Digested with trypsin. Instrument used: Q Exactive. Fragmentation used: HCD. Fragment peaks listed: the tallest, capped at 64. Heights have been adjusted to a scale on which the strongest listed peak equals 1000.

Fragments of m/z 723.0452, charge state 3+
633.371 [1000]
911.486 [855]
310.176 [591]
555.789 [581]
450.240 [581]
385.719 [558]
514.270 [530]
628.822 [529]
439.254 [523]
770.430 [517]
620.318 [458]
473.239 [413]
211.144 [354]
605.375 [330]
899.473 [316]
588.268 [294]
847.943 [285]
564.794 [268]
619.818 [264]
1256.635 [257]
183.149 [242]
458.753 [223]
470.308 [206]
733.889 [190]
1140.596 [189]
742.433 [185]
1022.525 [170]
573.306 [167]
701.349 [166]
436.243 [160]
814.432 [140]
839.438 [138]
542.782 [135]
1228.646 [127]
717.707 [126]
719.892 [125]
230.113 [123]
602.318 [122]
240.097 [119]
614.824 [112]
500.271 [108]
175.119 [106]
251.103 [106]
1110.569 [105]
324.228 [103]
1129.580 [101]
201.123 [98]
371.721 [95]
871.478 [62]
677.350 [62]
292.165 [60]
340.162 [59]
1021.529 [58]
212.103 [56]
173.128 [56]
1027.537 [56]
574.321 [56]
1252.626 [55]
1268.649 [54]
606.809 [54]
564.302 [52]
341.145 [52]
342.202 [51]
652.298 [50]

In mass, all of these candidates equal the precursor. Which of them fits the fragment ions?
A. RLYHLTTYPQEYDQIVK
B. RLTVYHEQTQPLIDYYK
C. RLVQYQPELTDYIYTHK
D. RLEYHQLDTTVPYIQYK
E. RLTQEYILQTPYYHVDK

B.

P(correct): 0.99
Fragment annotation: 173.128 -> internal-TV-CO | 183.149 -> internal-PL-CO | 201.123 -> internal-TV | 211.144 -> internal-PL | 212.103 -> internal-QT-H2O | 230.113 -> internal-QT | 292.165 -> y2-H2O | 310.176 -> y2 | 324.228 -> internal-PLI | 342.202 -> internal-LID | 385.719 -> b6²⁺ | 439.254 -> internal-PLID | 450.240 -> b7²⁺ | 470.308 -> b4 | 473.239 -> y3 | 514.270 -> b8²⁺ | 555.789 -> b9-H2O²⁺ | 564.794 -> b9²⁺ | 588.268 -> y4 | 602.318 -> internal-PLIDY | 605.375 -> a5 | 619.818 -> b10-H2O²⁺ | 628.822 -> b10²⁺ | 633.371 -> b5 | 677.350 -> b11²⁺ | 701.349 -> y5 | 733.889 -> b12²⁺ | 742.433 -> a6 | 770.430 -> b6 | 814.432 -> y6 | 839.438 -> b14-NH3²⁺ | 847.943 -> b14²⁺ | 871.478 -> a7 | 899.473 -> b7 | 911.486 -> y7 | 1021.529 -> y8-H2O | 1022.525 -> y8-NH3 | 1027.537 -> b8 | 1110.569 -> b9-H2O | 1140.596 -> y9 | 1228.646 -> a10 | 1256.635 -> b10 | 1268.649 -> y10